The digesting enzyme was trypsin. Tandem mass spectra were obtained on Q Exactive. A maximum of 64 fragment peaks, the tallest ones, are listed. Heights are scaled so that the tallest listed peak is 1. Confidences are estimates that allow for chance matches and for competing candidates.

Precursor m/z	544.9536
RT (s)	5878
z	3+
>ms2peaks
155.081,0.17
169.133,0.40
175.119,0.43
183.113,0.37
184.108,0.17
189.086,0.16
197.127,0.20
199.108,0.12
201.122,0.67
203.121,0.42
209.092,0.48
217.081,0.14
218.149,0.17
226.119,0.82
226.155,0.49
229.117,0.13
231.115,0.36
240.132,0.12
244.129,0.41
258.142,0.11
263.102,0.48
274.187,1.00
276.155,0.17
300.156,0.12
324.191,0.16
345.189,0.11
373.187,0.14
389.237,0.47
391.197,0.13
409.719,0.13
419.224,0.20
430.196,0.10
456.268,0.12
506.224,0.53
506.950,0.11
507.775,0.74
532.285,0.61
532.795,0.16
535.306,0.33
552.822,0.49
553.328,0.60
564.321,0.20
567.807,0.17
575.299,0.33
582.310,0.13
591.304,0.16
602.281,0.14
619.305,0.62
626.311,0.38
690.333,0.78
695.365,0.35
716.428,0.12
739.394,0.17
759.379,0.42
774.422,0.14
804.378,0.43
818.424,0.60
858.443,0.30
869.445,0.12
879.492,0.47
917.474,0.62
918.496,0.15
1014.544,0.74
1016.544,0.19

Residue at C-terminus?
Lysine [K].

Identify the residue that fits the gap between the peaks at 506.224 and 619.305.
A gap of 113.081 fits leucine or isoleucine (L/I), residue mass 113.084.

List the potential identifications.
#1 DKFDIPVKDADLEK (99%)

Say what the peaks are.
226.119 is b2-H2O; 244.129 is b2; 258.142 is y2-H2O; 276.155 is y2; 300.156 is internal ADL; 373.187 is b3-H2O; 389.237 is y3; 391.197 is b3; 409.719 is y7²⁺; 430.196 is internal KDAD; 506.224 is b4; 507.775 is y9²⁺; 564.321 is y10²⁺; 575.299 is y5; 602.281 is b5-NH3; 619.305 is b5; 626.311 is internal PVKDAD; 690.333 is y6; 695.365 is y12²⁺; 818.424 is y7; 1014.544 is y9

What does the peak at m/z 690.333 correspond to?
The peak at m/z 690.333 comes from y6, that is, the last 6 residues (DADLEK), charge 1+.